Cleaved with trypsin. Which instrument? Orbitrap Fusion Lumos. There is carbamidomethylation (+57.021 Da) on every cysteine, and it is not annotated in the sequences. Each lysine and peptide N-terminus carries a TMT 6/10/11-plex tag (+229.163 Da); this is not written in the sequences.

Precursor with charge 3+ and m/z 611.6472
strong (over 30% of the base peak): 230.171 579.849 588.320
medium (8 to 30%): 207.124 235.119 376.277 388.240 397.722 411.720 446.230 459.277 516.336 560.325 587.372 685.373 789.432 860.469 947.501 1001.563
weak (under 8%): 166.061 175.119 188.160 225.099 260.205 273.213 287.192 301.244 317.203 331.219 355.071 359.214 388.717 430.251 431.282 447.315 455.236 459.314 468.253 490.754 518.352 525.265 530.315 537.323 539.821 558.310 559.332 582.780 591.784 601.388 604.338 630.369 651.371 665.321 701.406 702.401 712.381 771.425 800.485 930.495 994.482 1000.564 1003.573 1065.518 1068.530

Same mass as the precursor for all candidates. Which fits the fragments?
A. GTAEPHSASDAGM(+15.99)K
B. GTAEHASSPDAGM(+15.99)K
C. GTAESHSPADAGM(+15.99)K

The answer is GTAEPHSASDAGM(+15.99)K, option A. b and y ions matched in the spectrum: 11 for A, 7 for B and 7 for C.

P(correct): 99%
Assignments: 230.17: whole tag; 287.19: b1; 376.28: y1; 388.24: b2; 411.72: b6^2; 431.28: a3; 446.23: b7-H2O^2; 455.24: b7^2; 459.28: b3; 459.31: y2-CH4SO; 490.75: b8^2; 516.34: y3-CH4SO; 525.27: b9-H2O^2; 560.33: a4; 582.78: b10-H2O^2; 587.37: y4-CH4SO; 588.32: b4; 591.78: b10^2; 651.37: y4; 685.37: b5; 702.40: y5-CH4SO; 789.43: y6-CH4SO; 860.47: y7-CH4SO; 947.50: y8-CH4SO; 994.48: y8-NH3